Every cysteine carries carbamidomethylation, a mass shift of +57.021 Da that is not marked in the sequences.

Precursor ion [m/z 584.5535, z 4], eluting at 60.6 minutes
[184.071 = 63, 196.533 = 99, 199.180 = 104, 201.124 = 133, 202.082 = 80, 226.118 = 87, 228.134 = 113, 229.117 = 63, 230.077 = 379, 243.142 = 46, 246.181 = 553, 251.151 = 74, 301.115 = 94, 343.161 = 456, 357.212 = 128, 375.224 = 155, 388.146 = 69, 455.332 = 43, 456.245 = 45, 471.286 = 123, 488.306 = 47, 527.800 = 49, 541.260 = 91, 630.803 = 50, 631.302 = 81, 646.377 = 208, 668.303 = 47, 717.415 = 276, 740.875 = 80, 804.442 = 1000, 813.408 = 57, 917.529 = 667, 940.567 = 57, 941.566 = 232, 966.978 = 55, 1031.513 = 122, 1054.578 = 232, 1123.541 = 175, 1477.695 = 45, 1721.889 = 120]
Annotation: y2 +VK at 246.181, y3 +E at 375.224, y4 +I at 488.306, y6 +GT at 646.377, y7 +A at 717.415, y8 +S at 804.442, y9 +L at 917.529, y10++ +H at 527.800, y15 at 1721.889, b4 at 388.146, y3-H2O at 357.212, y4-NH3 at 471.286, internal LS at 201.124, internal ND-CO at 202.082, internal LN at 228.134, internal DL at 229.117, internal ND at 230.077, internal HL at 251.151, internal AND at 301.115, internal NDL at 343.161, internal NDLL at 456.245
Plausible peptides:
#1 SANDLLNKDFYHLSAGTIEVK: 0.99
Mods: none | Calculated monoisotopic mass: 2334.1856 Da | Precursor error: -0.3 ppm | Matched intensity: 73% | Bonds covered: 10 of 20 | From protein: Mitochondrial outer membrane protein porin (SMACR_05582, A0A8S8ZFN7) | Residues: 12-32 | Protein's organism: Sordaria macrospora | Order taken from the database: S1-D4, N7-Y11, G16-T17, V20-K21

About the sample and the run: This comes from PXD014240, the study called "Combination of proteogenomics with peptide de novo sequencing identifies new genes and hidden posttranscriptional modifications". The origin of the sample is Sordaria macrospora. Experimental condition: strain: R19027 (wild type); genotype: wild type; genome: PRJNA391581; material: mycelium; time: 7 days; medium: BMM liquid medium; method: trypsin digestion, pH 8. Protease used: trypsin.